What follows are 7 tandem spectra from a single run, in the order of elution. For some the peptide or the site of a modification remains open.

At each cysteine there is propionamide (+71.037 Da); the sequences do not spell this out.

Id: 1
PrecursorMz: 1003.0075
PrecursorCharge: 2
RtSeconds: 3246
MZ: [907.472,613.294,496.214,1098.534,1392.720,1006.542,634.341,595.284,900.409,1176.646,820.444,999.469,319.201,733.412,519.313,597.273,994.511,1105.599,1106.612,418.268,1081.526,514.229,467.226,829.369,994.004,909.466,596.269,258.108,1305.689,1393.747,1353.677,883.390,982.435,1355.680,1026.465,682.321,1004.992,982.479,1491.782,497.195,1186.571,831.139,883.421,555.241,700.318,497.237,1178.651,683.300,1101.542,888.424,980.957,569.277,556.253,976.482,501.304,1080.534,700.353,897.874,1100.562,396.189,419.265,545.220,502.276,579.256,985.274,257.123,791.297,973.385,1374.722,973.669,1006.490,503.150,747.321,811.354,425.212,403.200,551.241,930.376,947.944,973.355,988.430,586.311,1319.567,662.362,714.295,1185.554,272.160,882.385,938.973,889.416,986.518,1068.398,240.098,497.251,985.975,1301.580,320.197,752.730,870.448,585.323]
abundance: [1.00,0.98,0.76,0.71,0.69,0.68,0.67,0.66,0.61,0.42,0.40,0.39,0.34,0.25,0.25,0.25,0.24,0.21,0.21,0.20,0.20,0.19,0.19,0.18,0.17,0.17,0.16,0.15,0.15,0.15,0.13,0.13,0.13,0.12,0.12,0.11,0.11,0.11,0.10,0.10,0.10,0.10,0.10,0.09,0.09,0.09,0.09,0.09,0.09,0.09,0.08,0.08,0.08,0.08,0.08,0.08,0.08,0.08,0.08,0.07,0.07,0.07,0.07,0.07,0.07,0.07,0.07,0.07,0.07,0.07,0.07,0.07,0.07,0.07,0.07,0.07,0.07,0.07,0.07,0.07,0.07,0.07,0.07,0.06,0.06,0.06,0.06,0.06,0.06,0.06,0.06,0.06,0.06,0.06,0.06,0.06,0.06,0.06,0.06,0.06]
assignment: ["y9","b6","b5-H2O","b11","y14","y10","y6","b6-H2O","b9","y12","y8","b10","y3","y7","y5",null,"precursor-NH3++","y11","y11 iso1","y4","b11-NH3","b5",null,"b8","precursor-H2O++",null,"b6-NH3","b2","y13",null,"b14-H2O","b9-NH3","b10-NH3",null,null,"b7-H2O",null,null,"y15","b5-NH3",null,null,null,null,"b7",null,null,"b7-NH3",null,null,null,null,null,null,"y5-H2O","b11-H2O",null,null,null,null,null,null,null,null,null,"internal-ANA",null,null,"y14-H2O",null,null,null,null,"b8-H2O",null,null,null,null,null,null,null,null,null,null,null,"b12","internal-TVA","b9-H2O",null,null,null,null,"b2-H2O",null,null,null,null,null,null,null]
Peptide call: EQANAVSEAVVSSVN[Deamidated]TVATK
Certainty: 95%
Modifications: deamidation on N15
Matched intensity: 72%
Protein match: Gamma-synuclein (SNCG, O76070)

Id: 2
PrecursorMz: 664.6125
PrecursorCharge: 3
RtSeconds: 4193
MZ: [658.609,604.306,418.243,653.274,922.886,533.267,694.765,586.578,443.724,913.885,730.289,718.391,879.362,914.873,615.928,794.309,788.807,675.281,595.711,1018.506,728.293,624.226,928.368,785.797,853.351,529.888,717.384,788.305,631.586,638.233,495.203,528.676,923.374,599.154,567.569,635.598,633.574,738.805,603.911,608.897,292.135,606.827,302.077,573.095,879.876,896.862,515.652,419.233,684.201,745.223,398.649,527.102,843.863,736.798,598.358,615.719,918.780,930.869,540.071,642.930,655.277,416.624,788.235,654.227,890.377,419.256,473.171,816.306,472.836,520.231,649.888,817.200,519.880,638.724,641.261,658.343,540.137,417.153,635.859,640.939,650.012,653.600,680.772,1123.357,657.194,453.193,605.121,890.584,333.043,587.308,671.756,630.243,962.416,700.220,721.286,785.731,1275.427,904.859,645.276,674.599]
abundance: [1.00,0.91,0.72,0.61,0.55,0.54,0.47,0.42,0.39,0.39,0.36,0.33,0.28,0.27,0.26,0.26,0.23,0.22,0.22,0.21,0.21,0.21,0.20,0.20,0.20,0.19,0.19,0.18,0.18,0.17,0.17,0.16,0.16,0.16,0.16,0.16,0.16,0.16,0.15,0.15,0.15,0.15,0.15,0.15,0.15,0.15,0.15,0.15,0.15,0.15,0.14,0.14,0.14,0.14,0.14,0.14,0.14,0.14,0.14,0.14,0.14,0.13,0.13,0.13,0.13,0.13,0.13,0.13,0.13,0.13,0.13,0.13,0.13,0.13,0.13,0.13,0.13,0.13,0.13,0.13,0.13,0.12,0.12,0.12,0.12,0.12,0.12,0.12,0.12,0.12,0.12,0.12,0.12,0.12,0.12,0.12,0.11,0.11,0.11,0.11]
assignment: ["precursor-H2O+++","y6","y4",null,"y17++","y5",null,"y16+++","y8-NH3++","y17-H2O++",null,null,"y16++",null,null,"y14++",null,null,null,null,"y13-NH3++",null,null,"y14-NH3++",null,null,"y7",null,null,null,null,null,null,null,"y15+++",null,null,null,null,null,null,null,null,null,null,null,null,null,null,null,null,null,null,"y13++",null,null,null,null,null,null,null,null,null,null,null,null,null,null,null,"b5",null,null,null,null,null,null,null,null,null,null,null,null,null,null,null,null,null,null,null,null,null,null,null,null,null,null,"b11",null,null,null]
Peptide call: FSGLDQCDGGWLADGSVR plus a calcium ion in place of two protons (+37.947 Da), site not determined
Certainty: 40%

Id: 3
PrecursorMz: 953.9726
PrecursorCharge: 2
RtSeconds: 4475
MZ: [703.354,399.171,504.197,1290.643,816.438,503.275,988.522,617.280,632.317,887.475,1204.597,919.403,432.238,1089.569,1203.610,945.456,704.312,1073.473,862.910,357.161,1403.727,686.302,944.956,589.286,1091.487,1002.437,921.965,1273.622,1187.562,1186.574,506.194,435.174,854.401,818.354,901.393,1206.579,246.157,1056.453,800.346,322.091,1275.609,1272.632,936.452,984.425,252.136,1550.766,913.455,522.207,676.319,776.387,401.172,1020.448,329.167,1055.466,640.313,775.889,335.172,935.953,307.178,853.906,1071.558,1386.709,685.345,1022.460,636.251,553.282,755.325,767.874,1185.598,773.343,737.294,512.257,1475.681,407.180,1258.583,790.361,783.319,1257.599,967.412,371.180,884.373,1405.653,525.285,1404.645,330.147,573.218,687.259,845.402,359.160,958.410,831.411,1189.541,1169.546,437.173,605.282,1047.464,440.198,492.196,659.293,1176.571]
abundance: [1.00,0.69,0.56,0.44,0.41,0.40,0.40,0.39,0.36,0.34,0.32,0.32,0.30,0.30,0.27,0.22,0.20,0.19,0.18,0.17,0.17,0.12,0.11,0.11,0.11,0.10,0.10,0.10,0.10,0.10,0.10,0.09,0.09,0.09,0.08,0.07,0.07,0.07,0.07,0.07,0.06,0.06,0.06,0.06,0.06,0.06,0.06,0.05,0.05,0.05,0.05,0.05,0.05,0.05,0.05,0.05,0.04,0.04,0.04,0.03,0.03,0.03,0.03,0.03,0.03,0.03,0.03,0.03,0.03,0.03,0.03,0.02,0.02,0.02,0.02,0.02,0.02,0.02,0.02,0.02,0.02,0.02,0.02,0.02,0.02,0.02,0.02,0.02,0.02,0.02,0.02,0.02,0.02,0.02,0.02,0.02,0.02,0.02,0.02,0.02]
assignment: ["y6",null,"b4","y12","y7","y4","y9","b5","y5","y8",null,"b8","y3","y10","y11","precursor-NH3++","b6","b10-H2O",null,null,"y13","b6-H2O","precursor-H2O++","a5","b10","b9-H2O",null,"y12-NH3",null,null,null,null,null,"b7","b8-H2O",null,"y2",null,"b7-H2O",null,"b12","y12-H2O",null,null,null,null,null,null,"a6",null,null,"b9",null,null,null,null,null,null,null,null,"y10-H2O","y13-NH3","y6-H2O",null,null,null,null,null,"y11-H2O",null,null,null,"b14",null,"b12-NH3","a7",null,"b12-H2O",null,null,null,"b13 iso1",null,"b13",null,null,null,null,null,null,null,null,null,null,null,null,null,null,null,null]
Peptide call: [Formyl]-AVCMLSNTTAIAEAWAR
Certainty: 90%
Modifications: formylation on the N-terminus
Matched intensity: 68%

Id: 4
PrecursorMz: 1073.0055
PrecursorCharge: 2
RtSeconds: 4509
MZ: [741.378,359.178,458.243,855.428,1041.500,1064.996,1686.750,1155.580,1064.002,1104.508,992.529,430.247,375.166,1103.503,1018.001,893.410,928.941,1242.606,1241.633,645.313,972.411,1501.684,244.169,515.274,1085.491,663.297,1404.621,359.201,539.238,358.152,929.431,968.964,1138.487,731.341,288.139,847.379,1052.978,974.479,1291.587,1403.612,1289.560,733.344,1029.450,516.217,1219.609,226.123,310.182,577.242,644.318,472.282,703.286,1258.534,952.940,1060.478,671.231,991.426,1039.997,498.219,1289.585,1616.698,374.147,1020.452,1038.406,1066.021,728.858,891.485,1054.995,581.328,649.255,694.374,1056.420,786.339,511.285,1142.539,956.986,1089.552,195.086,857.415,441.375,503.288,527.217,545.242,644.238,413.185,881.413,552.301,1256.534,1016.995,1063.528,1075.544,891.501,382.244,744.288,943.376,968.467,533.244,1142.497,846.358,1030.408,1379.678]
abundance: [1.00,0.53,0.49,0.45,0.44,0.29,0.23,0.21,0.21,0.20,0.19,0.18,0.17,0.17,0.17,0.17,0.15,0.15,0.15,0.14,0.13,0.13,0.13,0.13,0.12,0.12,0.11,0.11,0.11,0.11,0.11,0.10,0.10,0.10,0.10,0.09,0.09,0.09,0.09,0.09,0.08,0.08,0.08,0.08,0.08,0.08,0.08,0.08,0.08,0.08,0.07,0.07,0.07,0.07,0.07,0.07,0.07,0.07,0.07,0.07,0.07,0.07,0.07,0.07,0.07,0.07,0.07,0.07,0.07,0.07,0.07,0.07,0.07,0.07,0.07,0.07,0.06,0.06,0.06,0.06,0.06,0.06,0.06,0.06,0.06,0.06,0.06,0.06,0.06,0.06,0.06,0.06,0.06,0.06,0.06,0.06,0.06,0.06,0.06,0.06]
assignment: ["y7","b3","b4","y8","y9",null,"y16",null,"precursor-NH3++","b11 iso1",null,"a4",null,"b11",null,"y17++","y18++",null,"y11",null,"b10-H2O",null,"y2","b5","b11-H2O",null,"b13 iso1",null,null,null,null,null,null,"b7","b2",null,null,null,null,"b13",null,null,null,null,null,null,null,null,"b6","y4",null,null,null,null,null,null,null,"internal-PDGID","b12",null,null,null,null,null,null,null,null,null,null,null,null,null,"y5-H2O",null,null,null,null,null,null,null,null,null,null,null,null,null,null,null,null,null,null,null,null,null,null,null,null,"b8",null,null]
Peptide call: CIAVGESDGSIWNPDGIDPK picked at isotope +1
Certainty: 85%
Modifications: only the fixed ones
Matched intensity: 48%

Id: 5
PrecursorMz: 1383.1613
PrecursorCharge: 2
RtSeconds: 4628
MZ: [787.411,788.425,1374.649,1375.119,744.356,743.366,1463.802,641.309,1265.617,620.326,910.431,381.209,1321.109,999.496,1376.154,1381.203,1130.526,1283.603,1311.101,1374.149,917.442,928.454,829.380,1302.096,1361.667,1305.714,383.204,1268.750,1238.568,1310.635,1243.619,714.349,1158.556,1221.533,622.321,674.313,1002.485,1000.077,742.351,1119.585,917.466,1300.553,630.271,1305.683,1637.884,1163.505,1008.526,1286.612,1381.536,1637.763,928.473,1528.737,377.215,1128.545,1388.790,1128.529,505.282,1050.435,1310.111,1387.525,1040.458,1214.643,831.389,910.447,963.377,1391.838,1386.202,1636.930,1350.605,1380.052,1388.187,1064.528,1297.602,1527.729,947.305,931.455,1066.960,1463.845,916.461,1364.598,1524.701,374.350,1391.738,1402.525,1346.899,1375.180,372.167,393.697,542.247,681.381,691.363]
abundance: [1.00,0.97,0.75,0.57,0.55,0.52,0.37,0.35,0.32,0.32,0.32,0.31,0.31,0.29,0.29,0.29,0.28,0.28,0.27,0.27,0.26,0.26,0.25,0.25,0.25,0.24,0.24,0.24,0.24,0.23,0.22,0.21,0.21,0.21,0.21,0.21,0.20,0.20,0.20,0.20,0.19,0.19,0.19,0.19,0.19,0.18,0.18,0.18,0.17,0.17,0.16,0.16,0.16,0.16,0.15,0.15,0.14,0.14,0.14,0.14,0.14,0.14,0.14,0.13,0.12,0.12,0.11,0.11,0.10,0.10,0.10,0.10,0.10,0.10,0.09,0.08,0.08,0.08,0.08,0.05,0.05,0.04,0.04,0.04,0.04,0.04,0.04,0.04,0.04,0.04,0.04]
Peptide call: not identified

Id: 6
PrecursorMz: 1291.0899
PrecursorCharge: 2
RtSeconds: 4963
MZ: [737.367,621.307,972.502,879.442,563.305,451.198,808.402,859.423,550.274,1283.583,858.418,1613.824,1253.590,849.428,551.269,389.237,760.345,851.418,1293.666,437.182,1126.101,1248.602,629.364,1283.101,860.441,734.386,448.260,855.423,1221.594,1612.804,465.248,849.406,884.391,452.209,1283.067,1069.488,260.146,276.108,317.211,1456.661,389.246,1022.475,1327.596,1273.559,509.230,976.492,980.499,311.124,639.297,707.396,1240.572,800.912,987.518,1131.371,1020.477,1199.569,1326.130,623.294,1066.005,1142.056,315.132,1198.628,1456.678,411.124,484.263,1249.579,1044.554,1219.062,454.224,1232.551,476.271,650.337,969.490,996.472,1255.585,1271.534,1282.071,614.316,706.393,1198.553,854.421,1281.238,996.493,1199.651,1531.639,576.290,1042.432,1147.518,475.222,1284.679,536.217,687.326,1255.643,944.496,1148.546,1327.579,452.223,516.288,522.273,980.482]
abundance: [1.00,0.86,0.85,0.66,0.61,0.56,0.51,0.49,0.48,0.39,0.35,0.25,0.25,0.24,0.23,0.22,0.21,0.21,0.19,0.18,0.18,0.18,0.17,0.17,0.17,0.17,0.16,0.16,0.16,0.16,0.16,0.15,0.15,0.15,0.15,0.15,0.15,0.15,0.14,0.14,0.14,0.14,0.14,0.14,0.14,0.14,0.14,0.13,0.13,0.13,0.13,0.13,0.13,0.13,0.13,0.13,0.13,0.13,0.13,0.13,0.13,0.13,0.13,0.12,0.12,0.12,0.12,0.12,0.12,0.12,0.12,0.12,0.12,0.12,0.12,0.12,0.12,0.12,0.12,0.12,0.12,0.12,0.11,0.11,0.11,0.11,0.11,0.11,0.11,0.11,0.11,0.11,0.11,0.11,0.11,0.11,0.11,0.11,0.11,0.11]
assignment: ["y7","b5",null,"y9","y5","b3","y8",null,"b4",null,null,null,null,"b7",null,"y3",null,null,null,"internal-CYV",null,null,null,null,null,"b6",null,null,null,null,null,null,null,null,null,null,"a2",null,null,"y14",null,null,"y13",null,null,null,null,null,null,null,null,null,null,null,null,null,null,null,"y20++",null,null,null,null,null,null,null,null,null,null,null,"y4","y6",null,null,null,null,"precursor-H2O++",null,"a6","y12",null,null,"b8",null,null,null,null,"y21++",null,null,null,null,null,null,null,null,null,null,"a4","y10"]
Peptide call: LCYVALDFEQ[Deamidated]EM[Oxidation]ATAASSSSLEK
Certainty: 90%
Also possible: LCYVALDFEQEM[Oxidation]ATAASSSSLEK picked at isotope +1, probability 5%
A deamidated peptide is hard to tell from a heavier isotope of the unmodified one.
Modifications: deamidation on Q10 and oxidation on M12
Matched intensity: 37%

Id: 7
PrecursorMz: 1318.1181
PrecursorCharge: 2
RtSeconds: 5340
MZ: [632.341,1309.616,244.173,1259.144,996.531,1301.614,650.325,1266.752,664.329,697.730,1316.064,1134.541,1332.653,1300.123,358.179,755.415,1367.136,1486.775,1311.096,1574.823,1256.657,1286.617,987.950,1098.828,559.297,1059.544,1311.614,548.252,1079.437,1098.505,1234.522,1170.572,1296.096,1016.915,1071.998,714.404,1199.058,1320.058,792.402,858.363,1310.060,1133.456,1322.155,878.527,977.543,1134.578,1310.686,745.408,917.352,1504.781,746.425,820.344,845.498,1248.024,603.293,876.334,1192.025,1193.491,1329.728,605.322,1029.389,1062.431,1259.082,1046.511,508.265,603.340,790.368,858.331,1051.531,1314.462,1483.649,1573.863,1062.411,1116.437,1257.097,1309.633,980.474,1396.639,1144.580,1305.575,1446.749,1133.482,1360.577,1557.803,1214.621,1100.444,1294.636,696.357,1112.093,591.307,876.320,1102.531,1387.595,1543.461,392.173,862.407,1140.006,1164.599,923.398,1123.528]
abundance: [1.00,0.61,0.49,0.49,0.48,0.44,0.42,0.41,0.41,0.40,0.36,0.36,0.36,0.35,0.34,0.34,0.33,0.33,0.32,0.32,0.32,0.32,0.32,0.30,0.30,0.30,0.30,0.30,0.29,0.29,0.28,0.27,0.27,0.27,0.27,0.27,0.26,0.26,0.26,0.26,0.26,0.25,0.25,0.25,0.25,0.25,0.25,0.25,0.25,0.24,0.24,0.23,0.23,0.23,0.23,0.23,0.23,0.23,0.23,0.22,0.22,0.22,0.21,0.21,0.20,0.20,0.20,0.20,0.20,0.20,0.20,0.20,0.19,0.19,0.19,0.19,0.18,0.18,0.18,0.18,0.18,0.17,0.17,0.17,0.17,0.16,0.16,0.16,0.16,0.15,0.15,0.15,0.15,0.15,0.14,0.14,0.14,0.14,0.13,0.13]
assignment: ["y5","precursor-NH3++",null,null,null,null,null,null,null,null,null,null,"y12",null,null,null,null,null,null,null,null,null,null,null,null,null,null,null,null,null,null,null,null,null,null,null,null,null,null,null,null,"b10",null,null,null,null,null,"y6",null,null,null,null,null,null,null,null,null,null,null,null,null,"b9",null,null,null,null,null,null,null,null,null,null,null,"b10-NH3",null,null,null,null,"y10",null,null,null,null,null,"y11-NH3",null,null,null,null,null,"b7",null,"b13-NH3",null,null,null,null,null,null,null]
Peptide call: [Formyl]-LNEDMACSVAGITSDANVLTNELR
Certainty: 30%

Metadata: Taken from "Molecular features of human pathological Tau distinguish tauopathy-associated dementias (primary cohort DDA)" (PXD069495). Species sampled: Homo sapiens. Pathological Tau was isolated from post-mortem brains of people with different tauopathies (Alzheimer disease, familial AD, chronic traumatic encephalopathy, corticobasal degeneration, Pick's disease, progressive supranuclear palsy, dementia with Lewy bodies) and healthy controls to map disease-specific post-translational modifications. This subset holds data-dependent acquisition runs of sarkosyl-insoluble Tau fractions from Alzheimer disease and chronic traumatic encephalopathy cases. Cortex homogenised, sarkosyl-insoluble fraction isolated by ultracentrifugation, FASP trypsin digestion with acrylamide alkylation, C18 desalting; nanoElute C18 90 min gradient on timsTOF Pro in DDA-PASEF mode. Sample details: material: cerebral cortex; clinical group: chronic traumatic encephalopathy; extract: sarkosyl-insoluble fraction. Digestion: trypsin. Run on timsTOF Pro.